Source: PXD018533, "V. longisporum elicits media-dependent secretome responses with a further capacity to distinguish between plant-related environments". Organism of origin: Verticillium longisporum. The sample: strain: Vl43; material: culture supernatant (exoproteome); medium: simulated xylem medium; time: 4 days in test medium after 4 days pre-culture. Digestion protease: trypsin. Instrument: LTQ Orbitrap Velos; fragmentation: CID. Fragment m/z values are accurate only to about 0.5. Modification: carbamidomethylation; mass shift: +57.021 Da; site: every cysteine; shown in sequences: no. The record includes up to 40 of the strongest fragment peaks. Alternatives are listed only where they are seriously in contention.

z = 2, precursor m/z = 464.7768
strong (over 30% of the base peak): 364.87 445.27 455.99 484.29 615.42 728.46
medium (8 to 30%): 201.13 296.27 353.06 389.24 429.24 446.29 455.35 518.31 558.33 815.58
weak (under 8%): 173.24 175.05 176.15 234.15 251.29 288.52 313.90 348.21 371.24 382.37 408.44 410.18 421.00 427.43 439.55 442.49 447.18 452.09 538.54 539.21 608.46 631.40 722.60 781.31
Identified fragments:
a2 173.24
b2 201.13
y2 234.15
b3-H2O 296.27
y3 348.21
y7^2 364.87
b4 371.24
y8^2 408.44
y4 445.27
y4 13C 446.29
precursor-H2O^2 455.99
b5 484.29
y5 558.33
y6 615.42
y7 728.46
y8 815.58
ID: LSLGLPNSK
Reliability: almost certain
Modifications: none
Calculated monoisotopic mass: 927.5389 Da
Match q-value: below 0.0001
Observed mass: 927.539 Da
Order not fixed by the main ion series: S8-K9